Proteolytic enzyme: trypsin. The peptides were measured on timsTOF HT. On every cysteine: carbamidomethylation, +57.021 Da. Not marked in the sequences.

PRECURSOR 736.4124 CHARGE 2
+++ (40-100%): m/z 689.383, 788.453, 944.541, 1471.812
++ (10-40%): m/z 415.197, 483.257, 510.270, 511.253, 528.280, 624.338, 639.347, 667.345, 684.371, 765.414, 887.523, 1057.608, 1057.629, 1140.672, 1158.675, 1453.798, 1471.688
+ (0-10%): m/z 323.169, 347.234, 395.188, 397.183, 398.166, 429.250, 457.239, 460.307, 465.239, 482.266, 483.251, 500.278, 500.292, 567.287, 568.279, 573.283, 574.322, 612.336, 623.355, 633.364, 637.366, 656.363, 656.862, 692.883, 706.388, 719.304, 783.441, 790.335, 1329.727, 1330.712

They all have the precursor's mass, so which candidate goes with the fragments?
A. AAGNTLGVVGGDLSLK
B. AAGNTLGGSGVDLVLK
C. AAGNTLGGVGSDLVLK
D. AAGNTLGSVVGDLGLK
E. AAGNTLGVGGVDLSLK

It is A, AAGNTLGVVGGDLSLK.

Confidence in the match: very high, 99%
Peaks accounted for: y3+ at 347.23 | y4+ at 460.31 | y7+ at 689.38 | y8+ at 788.45 | y9+ at 887.52 | y10+ at 944.54 | y11+ at 1057.63 | y12+ at 1158.68 | y14+ at 1329.73 | b5+ at 415.20 | b6+ at 528.28 | b8+ at 684.37 | b9+ at 783.44 | y12-H2O+ at 1140.67 | y14-H2O++ at 656.36 | y14-NH3++ at 656.86 | b5-H2O+ at 397.18 | b5-NH3+ at 398.17 | b6-H2O+ at 510.27 | b6-NH3+ at 511.25 | b7-H2O+ at 567.29 | b7-NH3+ at 568.28 | b8-NH3+ at 667.35 | b9-H2O+ at 765.41 | parent+ at 1471.81